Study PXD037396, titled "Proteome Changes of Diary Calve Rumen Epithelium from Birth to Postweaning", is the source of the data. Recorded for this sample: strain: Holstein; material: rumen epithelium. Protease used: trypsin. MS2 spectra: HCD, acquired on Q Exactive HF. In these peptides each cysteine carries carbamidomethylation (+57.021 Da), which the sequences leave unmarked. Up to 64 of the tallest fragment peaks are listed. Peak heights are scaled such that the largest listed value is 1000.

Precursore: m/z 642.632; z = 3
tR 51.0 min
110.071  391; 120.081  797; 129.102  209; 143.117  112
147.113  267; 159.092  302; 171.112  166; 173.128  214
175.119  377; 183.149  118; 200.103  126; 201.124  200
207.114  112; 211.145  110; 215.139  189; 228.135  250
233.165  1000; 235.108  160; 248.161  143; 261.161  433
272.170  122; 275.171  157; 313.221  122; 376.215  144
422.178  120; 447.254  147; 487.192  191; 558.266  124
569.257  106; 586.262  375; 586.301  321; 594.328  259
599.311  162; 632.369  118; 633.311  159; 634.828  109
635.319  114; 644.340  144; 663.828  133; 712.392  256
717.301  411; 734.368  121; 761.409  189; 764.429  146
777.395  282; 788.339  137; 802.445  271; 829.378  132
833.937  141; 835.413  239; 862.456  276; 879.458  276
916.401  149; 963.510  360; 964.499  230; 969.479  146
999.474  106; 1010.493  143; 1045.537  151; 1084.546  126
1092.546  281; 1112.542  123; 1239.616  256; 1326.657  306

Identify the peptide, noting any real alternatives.
HADYVMAQMDGLFAGATK (confident)

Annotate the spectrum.
120.081,imm(F)
717.301,b6
110.071,imm(H)
586.262,b5
879.458,y9
147.113,y1
594.328,y6
129.102,y1-H2O
487.192,b4
916.401,b8
447.254,y5
764.429,y8
376.215,y4
248.161,y2
1010.493,y10
788.339,b7
200.103,int(AGA)
558.266,a5

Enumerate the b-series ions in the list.
b4, b5, b6, b7 and b8.

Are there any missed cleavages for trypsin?
Zero.

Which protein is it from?
Phospholipase B-like 1 (PLBD1, Q9GL30), residues 158 to 175.